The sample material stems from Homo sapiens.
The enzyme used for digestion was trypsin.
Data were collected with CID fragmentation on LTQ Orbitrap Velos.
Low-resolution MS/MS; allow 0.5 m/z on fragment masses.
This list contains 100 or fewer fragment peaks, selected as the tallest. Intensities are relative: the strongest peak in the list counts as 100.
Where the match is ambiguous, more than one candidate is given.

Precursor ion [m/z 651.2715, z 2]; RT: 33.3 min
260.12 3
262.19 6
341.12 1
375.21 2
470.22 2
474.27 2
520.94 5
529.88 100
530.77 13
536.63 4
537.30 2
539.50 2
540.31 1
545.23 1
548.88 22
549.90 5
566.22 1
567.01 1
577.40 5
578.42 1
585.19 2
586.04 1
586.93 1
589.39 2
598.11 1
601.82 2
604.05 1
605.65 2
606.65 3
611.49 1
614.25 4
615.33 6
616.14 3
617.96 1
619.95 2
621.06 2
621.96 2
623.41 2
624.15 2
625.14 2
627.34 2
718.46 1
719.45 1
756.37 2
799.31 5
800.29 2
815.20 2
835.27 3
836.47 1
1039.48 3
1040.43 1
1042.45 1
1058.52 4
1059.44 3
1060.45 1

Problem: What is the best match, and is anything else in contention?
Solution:
* ENPY[+79.9663]EDVDLK - confident, 99%

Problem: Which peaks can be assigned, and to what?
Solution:
y2 +LK 260.12
y5 +DVD 589.39
y8 +PY[+79.9663]E 1058.52
y8(2+) 529.88
y8+i 1059.44

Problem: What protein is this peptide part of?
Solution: DENN domain-containing protein 2B (DENND2B, P78524), residues 498 to 507.

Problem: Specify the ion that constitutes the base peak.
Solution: The peak at m/z 529.88 comes from y8(2+), that is, the last 8 residues (PYEDVDLK), charge 2+.